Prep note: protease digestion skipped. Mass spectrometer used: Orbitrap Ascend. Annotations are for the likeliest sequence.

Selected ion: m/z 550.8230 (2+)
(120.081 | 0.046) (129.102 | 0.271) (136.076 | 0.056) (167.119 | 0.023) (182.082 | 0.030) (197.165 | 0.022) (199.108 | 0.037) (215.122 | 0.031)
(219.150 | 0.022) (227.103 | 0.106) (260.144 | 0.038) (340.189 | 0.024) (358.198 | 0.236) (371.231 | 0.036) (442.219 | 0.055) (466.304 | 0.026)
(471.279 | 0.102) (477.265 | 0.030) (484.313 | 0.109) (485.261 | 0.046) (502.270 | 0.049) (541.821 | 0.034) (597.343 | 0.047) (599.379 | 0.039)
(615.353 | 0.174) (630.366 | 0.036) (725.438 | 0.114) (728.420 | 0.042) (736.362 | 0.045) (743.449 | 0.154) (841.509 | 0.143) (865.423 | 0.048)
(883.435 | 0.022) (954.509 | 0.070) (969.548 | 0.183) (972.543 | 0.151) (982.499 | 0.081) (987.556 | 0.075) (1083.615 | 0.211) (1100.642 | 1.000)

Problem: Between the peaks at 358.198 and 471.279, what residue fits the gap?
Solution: The spacing of 113.081 matches leucine or isoleucine (L/I), whose residue mass is 113.084.

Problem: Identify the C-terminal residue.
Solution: That is leucine or isoleucine (L/I).

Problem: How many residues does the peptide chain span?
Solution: The peptide is 9 residues long.

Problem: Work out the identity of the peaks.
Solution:
- 358.198: y3
- 471.279: y4
- 599.379: y5
- 728.420: y6
- 841.509: y7
- 972.543: y8
- 260.144: b2
- 502.270: b4
- 630.366: b5
- 743.449: b6
- 969.548: b8
- 340.189: y3-H2O
- 725.438: b6-H2O
- 541.821: p-H2O++
- 1100.642: p
- 371.231: int LEK
- 484.313: int LEKL

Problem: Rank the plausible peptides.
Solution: KMLEKLPEL [confident, 99%]

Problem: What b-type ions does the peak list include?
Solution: b2, b4, b5, b6 and b8.

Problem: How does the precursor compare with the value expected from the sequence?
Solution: The m/z calculates to 550.8228, so the error is +0.3 ppm.

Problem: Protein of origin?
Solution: ATP-binding cassette sub-family F member 3 (ABCF3, Q9NUQ8), residues 459 to 467.

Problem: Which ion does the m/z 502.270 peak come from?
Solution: Ion b4 is the peak at m/z 502.270: the first 4 residues (KMLE), charge 1+.